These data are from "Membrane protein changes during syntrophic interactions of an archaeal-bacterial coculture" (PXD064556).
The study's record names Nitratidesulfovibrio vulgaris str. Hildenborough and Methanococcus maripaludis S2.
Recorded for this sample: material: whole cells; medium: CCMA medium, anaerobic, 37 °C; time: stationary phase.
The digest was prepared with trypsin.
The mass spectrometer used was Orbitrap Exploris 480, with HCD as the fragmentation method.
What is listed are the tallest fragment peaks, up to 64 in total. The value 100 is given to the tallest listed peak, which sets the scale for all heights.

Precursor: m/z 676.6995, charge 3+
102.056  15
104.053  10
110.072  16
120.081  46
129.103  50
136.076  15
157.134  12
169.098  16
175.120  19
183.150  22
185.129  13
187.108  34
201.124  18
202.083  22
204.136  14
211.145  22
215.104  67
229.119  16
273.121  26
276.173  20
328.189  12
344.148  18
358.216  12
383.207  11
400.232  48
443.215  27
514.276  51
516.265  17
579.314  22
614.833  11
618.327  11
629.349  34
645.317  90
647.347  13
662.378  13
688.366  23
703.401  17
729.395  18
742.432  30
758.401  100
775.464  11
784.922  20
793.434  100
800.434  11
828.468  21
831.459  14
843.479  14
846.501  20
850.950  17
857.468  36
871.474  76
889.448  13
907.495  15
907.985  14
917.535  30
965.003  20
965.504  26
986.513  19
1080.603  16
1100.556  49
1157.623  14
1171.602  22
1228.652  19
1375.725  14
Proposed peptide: VDLDPIFKNEVIMNPQR
Est. probability: 90%
Modified residues: none | Precursor mass error: +12.6 ppm | Matched intensity: 64% | Backbone bonds with an ion: 14 of 16 | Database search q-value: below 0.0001 | Source protein: DUF2193 domain-containing protein (MMP0961, Q6LYM9) | Location: 408-424 | Organism: Methanococcus maripaludis | Observed mass: 2027.077 Da | Residues whose order the peaks leave open: P5-I6, P15-Q16
Labelled peaks:
102.056  15 <imm E>
104.053  10 <imm M>
110.072  16 <n/a>
120.081  46 <imm F>
129.103  50 <n/a>
136.076  15 <n/a>
157.134  12 <n/a>
169.098  16 <n/a>
175.120  19 <y1>
183.150  22 <internal PI-CO>
185.129  13 <n/a>
187.108  34 <a2>
201.124  18 <internal DL-CO>
202.083  22 <n/a>
204.136  14 <n/a>
211.145  22 <internal PI>
215.104  67 <b2>
229.119  16 <internal DL>
273.121  26 <n/a>
276.173  20 <internal FK>
328.189  12 <b3>
344.148  18 <internal DLD>
358.216  12 <internal PIF>
383.207  11 <y3-NH3>
400.232  48 <y3>
443.215  27 <b4>
514.276  51 <y4>
516.265  17 <n/a>
579.314  22 <n/a>
614.833  11 <y10²⁺>
618.327  11 <n/a>
629.349  34 <n/a>
645.317  90 <y5>
647.347  13 <n/a>
662.378  13 <n/a>
688.366  23 <y11²⁺>
703.401  17 <n/a>
729.395  18 <internal PIFKNE>
742.432  30 <n/a>
758.401  100 <y6>
775.464  11 <n/a>
784.922  20 <y13-NH3²⁺>
793.434  100 <y13²⁺>
800.434  11 <n/a>
828.468  21 <n/a>
831.459  14 <n/a>
843.479  14 <n/a>
846.501  20 <n/a>
850.950  17 <y14²⁺>
857.468  36 <y7>
871.474  76 <n/a>
889.448  13 <n/a>
907.495  15 <y15²⁺>
907.985  14 <n/a>
917.535  30 <n/a>
965.003  20 <y16²⁺>
965.504  26 <y16²⁺+i>
986.513  19 <y8>
1080.603  16 <n/a>
1100.556  49 <y9>
1157.623  14 <n/a>
1171.602  22 <b10>
1228.652  19 <y10>
1375.725  14 <y11>